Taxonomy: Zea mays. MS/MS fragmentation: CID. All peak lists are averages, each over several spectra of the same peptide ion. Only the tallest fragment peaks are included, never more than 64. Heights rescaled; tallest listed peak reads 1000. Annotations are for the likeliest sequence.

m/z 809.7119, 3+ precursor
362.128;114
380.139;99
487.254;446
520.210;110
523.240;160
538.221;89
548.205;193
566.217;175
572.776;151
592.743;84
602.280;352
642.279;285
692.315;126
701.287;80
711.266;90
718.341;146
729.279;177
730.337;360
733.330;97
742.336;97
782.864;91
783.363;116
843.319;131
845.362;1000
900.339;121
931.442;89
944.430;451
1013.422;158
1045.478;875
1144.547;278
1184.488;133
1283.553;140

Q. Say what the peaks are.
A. 362.128 (b3-H2O+); 380.139 (b3+); 487.254 (y4+); 523.240 (y9++); 538.221 (a4+); 548.205 (b4-H2O+); 566.217 (b4+); 572.776 (y10++); 602.280 (y5+); 701.287 (a5+); 711.266 (b5-H2O+); 729.279 (b5+); 730.337 (y6+); 843.319 (b6+); 845.362 (y7+); 900.339 (b7+); 931.442 (y17++); 944.430 (y8+); 1013.422 (b8+); 1045.478 (y9+); 1144.547 (y10+); 1184.488 (b10+); 1283.553 (b11+)

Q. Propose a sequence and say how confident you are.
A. {"ESYWYNGIGNVVTVDQDPNTR": "secure"}

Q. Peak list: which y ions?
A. y4, y5, y6, y7, y8, y9, y10 and y17.

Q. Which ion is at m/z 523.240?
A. The peak at m/z 523.240 is y9++: the last 9 residues (TVDQDPNTR), charge 2+.

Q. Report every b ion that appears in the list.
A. b3, b4, b5, b6, b7, b8, b10 and b11.

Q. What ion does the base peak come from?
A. m/z 845.362 is identified as y7+, representing the last 7 residues (DQDPNTR), charge 1+.